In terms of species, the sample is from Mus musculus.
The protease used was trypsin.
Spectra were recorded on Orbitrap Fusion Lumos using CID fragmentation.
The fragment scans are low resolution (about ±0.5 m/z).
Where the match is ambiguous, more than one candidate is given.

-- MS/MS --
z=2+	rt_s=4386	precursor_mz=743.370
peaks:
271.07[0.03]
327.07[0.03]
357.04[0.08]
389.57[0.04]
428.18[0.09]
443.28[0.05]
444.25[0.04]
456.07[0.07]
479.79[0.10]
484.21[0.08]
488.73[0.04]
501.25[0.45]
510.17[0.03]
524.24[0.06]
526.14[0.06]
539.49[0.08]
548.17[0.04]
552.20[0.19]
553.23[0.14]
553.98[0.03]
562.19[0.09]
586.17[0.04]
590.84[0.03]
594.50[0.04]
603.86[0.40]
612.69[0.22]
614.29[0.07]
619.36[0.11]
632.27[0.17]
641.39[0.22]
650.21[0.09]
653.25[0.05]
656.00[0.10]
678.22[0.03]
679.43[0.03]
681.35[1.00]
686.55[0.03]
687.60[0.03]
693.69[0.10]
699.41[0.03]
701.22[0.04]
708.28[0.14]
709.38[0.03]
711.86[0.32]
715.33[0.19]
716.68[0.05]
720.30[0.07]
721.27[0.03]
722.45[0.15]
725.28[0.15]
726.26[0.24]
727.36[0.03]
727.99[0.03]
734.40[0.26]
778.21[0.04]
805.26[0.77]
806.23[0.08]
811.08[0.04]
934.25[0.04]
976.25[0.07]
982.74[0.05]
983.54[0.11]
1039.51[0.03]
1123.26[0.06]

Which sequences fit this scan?
[TMT6plex]-QGHEPPTFTGW [99%]

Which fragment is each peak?
510.17 y4, 524.24 a3, 552.20 b3, 562.19 b8^2+, 603.86 b9-H2O^2+, 612.69 b9^2+, 641.39 b10^2+, 653.25 a4, 681.35 b4, 708.28 y6, 709.38 y6 13C, 734.40 precursor-H2O^2+, 778.21 b5, 805.26 y7, 806.23 y7 13C, 934.25 y8

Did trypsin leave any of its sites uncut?
No.

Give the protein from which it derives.
Villin-1 (Vil1, Q62468), residues 700 to 710 (not unique: other genes encoding it, 1).